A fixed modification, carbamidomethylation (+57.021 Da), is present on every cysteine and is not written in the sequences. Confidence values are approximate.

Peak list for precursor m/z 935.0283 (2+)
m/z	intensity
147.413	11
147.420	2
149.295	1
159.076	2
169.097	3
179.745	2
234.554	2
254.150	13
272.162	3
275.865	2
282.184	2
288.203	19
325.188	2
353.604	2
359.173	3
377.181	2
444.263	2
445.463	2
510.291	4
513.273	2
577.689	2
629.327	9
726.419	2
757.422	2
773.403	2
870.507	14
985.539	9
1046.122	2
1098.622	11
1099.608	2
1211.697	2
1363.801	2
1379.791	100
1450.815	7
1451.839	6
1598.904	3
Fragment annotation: 288.20 [y2 +LR]; 629.33 [y5 +PED]; 757.42 [y6 +K]; 870.51 [y7 +I]; 985.54 [y8 +D]; 1098.62 [y9 +L]; 1211.70 [y10 +I]; 1379.79 [y12 +PA]; 1450.82 [y13 +A]; 159.08 [b2 +GT]; 272.16 [b3 +I]; 254.15 [b3-H2O]; 169.10 [int AP]; 282.18 [int PAI]; 510.29 [int PAILD]
Putative IDs: {"GTIFAPAILDIKPEDLR": "near certain"}
Mods: none; Chemical formula: C86H141N21O25; Monoisotopic mass: 1868.0407 Da; Precursor mass error: +0.7 ppm; Explained intensity: 79%; Bonds covered: 11 of 16; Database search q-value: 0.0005; Measured neutral mass: 1868.042 Da; Peptide ends: one end was not made by the enzyme; Order not shown by the fragments: G1-T2, P6-A7, P13-D15, L16-R17

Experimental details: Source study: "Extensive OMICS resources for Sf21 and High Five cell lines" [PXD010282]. Species in the dataset: Spodoptera frugiperda and Trichoplusia ni. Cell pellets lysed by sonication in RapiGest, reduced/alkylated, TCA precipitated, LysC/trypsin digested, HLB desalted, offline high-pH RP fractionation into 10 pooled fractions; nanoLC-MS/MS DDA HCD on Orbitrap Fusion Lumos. The protease used was trypsin. Note that fragments of known charge are reported as if singly charged.